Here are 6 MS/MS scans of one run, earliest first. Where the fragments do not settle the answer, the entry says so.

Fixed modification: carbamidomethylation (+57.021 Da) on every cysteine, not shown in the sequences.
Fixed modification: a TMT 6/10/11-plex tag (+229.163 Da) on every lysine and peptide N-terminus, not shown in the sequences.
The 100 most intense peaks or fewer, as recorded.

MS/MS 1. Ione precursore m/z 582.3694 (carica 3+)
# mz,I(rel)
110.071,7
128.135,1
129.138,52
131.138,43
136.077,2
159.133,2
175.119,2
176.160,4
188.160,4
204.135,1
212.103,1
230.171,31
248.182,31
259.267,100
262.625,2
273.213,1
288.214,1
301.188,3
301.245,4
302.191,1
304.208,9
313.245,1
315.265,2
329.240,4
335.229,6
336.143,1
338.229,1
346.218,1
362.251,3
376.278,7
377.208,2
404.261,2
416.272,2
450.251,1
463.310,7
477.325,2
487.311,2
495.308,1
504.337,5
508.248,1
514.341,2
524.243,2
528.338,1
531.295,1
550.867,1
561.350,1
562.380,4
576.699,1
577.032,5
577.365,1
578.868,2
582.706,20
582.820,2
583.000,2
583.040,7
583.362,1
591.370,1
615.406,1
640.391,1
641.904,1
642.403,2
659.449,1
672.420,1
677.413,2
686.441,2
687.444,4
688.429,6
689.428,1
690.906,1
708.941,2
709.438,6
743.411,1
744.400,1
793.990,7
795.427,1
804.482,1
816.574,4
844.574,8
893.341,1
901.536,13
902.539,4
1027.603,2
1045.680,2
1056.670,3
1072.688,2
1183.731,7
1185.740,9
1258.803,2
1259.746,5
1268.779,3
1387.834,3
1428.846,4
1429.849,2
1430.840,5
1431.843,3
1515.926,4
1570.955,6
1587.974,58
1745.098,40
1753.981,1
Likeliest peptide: VSAKPNQVSK (probable, 90%)
Mass error: +2.8 ppm
Neutral mass: 1744.086 Da
Labelled peaks: 128.135 (reporter) | 129.138 (reporter) | 131.138 (reporter) | 230.171 (intact tag) | 301.245 (a1) | 329.240 (b1) | 376.278 (y1) | 416.272 (b2) | 463.310 (y2) | 487.311 (b3) | 528.338 (b6 2+) | 562.380 (y3) | 576.699 (parent-NH3 3+) | 641.904 (b8 2+) | 708.941 (y9 2+) | 804.482 (y5) | 816.574 (a4) | 844.574 (b4) | 901.536 (y6) | 902.539 (y6 13C) | 1183.731 (b7) | 1258.803 (y7) | 1745.098 (parent)

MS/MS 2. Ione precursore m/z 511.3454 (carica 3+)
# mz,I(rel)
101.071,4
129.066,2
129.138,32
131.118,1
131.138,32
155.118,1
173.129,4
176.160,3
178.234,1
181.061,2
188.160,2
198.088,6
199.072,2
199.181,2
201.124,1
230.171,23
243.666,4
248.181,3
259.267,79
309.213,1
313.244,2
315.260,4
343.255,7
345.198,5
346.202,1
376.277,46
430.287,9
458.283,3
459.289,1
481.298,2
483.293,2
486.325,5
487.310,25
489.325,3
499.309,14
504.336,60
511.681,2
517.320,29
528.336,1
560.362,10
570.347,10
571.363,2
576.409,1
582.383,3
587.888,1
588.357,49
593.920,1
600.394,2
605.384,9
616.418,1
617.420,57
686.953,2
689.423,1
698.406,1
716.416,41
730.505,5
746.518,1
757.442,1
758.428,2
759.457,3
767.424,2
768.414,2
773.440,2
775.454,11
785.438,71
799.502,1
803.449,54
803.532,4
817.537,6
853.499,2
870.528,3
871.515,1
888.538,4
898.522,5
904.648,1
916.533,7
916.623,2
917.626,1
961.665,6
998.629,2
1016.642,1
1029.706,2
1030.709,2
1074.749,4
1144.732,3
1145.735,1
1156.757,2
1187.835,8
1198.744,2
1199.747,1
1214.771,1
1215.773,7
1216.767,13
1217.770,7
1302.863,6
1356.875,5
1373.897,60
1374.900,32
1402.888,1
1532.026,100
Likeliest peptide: not identified
Neutral mass: 1531.014 Da

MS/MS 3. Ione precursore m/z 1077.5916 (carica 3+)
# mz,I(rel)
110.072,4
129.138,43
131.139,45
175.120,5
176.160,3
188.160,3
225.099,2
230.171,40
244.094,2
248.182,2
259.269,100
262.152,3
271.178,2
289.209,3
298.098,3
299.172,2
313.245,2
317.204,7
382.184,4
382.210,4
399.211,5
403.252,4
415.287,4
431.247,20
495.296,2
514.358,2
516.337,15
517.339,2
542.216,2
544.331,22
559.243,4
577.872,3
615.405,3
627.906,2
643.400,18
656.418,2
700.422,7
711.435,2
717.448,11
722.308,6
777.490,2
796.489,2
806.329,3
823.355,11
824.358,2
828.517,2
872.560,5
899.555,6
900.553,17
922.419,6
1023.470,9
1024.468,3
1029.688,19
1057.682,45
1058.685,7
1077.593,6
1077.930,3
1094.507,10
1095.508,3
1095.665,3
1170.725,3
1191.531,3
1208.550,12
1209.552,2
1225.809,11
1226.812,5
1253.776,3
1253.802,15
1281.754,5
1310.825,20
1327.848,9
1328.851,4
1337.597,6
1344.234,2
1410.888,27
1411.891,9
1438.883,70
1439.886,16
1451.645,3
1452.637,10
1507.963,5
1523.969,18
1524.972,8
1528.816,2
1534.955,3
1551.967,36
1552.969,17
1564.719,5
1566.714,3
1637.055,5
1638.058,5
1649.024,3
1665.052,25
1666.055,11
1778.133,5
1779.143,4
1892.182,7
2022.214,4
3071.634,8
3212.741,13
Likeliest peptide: SNIVGKPVGQLLLNENATVTYCHSR isolated at M+2 (secure, 98%)
Neutral mass: 3229.753 Da (M+2 peak)
Labelled peaks: 110.072 (immonium H) | 129.138 (reporter) | 131.139 (reporter) | 175.120 (y1) | 225.099 (internal HS) | 230.171 (intact tag) | 244.094 (internal NE) | 262.152 (y2) | 289.209 (a1) | 298.098 (internal CH) | 299.172 (internal GQL) | 317.204 (b1) | 382.184 (y3-NH3) | 382.210 (internal PVGQ) | 399.211 (y3) | 403.252 (a2) | 415.287 (internal GK) | 431.247 (b2) | 495.296 (internal PVGQL) | 514.358 (internal VGK) | 516.337 (a3) | 517.339 (a3 13C) | 542.216 (y4-NH3) | 544.331 (b3) | 559.243 (y4) | 577.872 (b7 2+) | 615.405 (a4) | 643.400 (b4) | 700.422 (b5) | 711.435 (b10-NH3 2+) | 722.308 (y5) | 806.329 (y6-NH3) | 823.355 (y6) | 824.358 (y6 13C) | 922.419 (y7) | 1023.470 (y8) | 1024.468 (y8 13C) | 1029.688 (a6) | 1057.682 (b6) | 1058.685 (b6 13C) | 1094.507 (y9) | 1095.508 (y9 13C) | 1191.531 (y10-NH3) | 1208.550 (y10) | 1209.552 (y10 13C) | 1225.809 (a8) | 1226.812 (a8 13C) | 1253.802 (b8) | 1310.825 (b9) | 1337.597 (y11) | 1410.888 (a10) | 1411.891 (a10 13C) | 1438.883 (b10) | 1439.886 (b10 13C) | 1451.645 (y12) | 1452.637 (y12 13C) | 1523.969 (a11) | 1524.972 (a11 13C) | 1551.967 (b11) | 1552.969 (b11 13C) | 1564.719 (y13) | 1637.055 (a12) | 1638.058 (a12 13C) | 1665.052 (b12) | 1666.055 (b12 13C) | 1778.133 (b13) | 1779.143 (b13 13C) | 1892.182 (b14)

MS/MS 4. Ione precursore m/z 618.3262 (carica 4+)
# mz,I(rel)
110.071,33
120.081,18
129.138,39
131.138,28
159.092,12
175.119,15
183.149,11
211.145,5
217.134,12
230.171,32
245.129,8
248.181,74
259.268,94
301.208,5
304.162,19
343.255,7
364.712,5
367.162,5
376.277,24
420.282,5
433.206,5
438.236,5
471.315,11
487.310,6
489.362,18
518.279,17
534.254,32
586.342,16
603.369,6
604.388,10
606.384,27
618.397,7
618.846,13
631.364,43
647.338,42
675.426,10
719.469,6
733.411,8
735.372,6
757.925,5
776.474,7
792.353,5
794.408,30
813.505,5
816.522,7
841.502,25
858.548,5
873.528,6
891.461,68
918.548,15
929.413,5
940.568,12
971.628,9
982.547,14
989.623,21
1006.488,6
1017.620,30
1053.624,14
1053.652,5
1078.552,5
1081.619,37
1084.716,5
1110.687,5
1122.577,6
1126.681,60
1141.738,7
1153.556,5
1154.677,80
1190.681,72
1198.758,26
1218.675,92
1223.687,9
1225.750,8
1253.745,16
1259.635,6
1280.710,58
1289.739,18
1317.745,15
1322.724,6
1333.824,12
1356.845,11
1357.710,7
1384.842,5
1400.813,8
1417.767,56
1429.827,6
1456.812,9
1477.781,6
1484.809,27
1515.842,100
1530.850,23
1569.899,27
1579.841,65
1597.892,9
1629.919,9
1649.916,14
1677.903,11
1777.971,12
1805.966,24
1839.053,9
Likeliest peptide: ARAFGM[Oxidation]TVHVFDPFLTEER isolated at M+2 (probable, 90%)
Neutral mass: 2469.276 Da (M+2 peak)
Labelled peaks: 110.071 (immonium H) | 120.081 (immonium F) | 129.138 (reporter) | 131.138 (reporter) | 175.119 (y1) | 230.171 (intact tag) | 301.208 (b1) | 304.162 (y2) | 433.206 (y3) | 534.254 (y4) | 647.338 (y5) | 794.408 (y6) | 891.461 (y7) | 1006.488 (y8) | 1153.556 (y9)

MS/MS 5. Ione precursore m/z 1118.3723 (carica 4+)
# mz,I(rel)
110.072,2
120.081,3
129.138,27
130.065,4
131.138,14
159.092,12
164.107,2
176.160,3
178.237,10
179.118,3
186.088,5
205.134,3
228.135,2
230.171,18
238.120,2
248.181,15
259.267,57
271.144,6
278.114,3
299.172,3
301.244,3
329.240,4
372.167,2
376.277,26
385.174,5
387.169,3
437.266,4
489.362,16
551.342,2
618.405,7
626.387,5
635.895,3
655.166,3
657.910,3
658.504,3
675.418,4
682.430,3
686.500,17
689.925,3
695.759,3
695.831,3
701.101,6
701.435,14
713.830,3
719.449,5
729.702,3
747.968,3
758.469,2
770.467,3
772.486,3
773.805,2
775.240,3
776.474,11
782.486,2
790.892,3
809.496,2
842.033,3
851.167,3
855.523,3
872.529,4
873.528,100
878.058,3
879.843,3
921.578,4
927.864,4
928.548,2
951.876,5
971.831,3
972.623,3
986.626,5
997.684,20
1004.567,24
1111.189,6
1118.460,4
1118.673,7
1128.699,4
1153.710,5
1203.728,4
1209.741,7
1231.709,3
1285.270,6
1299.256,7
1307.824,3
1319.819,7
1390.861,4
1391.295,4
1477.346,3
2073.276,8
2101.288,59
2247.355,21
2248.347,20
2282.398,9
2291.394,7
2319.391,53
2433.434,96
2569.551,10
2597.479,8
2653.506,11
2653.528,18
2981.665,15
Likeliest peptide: VKPLTPPDRPVLSIEFANYGQAEWANLMPGTEIK isolated at M+1 (secure, 98%)
Neutral mass: 4469.460 Da (M+1 peak)
Labelled peaks: 120.081 (immonium F) | 129.138 (reporter) | 131.138 (reporter) | 159.092 (immonium W) | 186.088 (internal AN) | 228.135 (internal NL) | 230.171 (intact tag) | 278.114 (internal NY) | 299.172 (internal ANL) | 301.244 (a1) | 329.240 (b1) | 372.167 (internal WAN) | 376.277 (y1) | 385.174 (internal PGTE) | 387.169 (internal AEW) | 437.266 (y6 2+) | 489.362 (y2) | 618.405 (y3) | 658.504 (a2) | 686.500 (b2) | 701.101 (b15 3+) | 701.435 (b15 3+ 13C) | 719.449 (y4) | 758.469 (y5-H2O) | 773.805 (b17 3+) | 776.474 (y5) | 855.523 (y6-H2O) | 873.528 (y6) | 878.058 (b12-NH3 2+) | 921.578 (b13-NH3 2+) | 927.864 (b21 3+) | 986.626 (b14 2+) | 997.684 (b5) | 1004.567 (y7) | 1391.295 (b21 2+) | 2101.288 (b15) | 2291.394 (a17) | 2319.391 (b17) | 2433.434 (b18) | 2653.506 (b20) | 2981.665 (b23)

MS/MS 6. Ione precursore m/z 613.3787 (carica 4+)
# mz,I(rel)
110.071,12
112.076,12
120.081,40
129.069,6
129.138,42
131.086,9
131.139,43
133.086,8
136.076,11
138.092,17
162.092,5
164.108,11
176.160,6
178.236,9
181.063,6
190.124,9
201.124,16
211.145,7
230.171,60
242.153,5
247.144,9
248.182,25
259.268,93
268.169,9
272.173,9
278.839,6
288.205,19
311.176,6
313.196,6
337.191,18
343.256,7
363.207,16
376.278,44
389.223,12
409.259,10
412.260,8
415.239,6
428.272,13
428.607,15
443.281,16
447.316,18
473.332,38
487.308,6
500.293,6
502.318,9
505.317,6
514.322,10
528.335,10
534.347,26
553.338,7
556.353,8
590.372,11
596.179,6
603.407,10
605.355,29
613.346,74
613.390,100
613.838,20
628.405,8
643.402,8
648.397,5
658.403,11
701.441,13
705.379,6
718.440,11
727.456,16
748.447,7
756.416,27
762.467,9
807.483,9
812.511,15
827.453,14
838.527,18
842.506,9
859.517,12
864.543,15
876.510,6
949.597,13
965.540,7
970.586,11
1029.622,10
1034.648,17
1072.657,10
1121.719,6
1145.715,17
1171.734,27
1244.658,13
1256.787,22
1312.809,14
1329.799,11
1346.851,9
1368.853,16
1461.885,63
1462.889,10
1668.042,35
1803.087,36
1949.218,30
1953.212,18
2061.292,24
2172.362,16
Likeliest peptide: LFDITGLKDIIDISAK isolated at M+1 (secure, 99%)
Neutral mass: 2449.486 Da (M+1 peak)
Labelled peaks: 120.081 (immonium F) | 129.138 (reporter) | 131.139 (reporter) | 230.171 (intact tag) | 343.256 (b1) | 376.278 (y1) | 447.316 (y2) | 534.347 (y3) | 605.355 (b3) | 643.402 (internal GLKD) | 718.440 (b4) | 762.467 (y5) | 876.510 (b6) | 1346.851 (b8) | 1461.885 (b9) | 1462.889 (b9 13C) | 1803.087 (b12)

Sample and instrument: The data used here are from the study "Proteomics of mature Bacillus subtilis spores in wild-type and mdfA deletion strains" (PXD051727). Sample origin: Bacillus subtilis PY79. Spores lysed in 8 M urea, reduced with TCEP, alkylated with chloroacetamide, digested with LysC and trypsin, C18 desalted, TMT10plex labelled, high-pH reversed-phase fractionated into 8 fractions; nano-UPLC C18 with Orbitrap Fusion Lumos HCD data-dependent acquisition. The sample: strain: PY79; material: mature spores; extract: high pH reversed-phase peptide fraction; fraction: 7. Protein cleavage by trypsin.